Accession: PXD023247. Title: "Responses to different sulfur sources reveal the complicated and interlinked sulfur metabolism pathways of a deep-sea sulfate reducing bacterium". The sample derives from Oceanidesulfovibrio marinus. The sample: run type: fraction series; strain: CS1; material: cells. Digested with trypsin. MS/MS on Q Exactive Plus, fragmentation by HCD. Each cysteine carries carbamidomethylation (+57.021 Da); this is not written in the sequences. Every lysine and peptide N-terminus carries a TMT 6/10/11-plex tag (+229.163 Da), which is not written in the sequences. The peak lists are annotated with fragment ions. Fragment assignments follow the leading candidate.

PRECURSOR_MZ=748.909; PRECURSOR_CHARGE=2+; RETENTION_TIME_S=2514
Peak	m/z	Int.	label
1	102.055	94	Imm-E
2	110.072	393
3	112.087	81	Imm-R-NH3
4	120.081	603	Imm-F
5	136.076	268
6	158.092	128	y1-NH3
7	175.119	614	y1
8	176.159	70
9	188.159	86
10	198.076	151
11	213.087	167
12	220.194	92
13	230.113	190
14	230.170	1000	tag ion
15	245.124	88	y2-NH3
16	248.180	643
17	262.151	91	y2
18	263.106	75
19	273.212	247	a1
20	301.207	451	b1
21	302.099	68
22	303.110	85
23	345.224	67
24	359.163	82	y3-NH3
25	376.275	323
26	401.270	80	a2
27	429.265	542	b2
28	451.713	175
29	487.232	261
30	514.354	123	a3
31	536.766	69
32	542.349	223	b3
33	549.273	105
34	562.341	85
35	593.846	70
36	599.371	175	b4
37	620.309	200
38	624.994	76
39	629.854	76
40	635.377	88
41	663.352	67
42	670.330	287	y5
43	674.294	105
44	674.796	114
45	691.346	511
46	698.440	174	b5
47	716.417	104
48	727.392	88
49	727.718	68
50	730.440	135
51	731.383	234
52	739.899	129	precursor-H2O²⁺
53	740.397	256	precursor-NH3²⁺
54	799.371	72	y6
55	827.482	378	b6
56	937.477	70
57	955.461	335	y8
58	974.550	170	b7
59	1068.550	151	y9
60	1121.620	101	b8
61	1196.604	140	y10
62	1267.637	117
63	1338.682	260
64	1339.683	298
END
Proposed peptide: AQIGVEFFNSR
Estimated probability: 0.99
Molecular formula: C65[13C]4H106N17[15N]O19; Theoretical neutral mass: 1495.7986 Da; Protein: DNA gyrase subunit B (gyrB, A0A6P1ZNB8); Location: 665-675; Species: Oceanidesulfovibrio marinus; Neutral mass: 1495.803 Da